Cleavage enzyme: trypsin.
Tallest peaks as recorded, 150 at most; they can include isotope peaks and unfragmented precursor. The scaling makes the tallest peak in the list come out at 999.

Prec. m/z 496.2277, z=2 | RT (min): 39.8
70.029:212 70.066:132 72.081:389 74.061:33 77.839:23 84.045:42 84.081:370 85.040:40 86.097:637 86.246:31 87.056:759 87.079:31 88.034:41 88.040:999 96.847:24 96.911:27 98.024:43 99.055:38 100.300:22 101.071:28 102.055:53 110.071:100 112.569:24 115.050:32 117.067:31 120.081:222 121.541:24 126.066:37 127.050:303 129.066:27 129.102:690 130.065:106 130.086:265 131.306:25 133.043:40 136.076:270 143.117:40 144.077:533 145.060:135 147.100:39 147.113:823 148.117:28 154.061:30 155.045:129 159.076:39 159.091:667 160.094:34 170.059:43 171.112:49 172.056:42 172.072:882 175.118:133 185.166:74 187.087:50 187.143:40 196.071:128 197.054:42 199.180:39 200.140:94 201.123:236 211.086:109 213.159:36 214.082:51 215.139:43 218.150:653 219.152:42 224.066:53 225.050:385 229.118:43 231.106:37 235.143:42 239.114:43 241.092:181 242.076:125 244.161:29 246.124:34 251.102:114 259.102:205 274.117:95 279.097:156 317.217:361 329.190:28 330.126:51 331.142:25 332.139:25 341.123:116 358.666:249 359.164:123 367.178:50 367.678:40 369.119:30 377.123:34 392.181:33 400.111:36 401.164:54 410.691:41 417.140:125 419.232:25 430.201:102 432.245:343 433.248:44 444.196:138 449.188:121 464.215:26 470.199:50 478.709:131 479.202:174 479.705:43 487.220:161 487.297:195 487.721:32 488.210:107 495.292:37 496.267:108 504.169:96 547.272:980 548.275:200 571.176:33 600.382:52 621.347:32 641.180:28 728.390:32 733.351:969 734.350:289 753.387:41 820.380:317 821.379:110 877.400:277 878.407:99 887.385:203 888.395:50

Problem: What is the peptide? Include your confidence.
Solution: NGSWDDVAK
Probability: 99%

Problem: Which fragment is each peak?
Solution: 72.081 = V immonium, 84.081 = K-NH3 immonium, 87.056 = a1, 88.040 = D immonium, 117.067 = int. GS-CO, 127.050 = int. GS-H2O, 129.102 = y1-H2O, 130.086 = y1-NH3, 143.117 = int. VA-CO, 144.077 = a2, 145.060 = int. GS, 147.113 = y1, 148.117 = y1 13C, 154.061 = b2-H2O, 155.045 = b2-NH3, 159.091 = W immonium, 160.094 = W immonium 13C, 171.112 = int. VA, 172.072 = b2, 200.140 = y2-H2O, 201.123 = y2-NH3, 218.150 = y2, 219.152 = y2 13C, 231.106 = a3, 241.092 = b3-H2O, 242.076 = b3-NH3, 246.124 = int. SW-CO, 259.102 = b3, 274.117 = int. SW, 317.217 = y3, 330.126 = int. DDV, 331.142 = int. GSW, 358.666 = y6-NH3²⁺, 359.164 = y6-NH3²⁺ 13C, 367.178 = y6²⁺, 367.678 = y6²⁺ 13C, 401.164 = int. DDVA, 410.691 = y7²⁺, 417.140 = int. WDD, 430.201 = y8-H2O²⁺, 432.245 = y4, 433.248 = y4 13C, 487.220 = precursor-H2O²⁺, 487.721 = precursor-H2O²⁺ 13C, 504.169 = int. SWDD, 547.272 = y5, 548.275 = y5 13C, 733.351 = y6, 734.350 = y6 13C, 820.380 = y7, 821.379 = y7 13C, 877.400 = y8, 878.407 = y8 13C

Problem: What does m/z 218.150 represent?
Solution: m/z 218.150 = y2; the last 2 residues (AK), charge 1+.

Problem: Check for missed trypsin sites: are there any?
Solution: None present.

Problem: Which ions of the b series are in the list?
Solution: b2 and b3.

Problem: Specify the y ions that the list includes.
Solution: y1, y2, y3, y4, y5, y6, y7 and y8.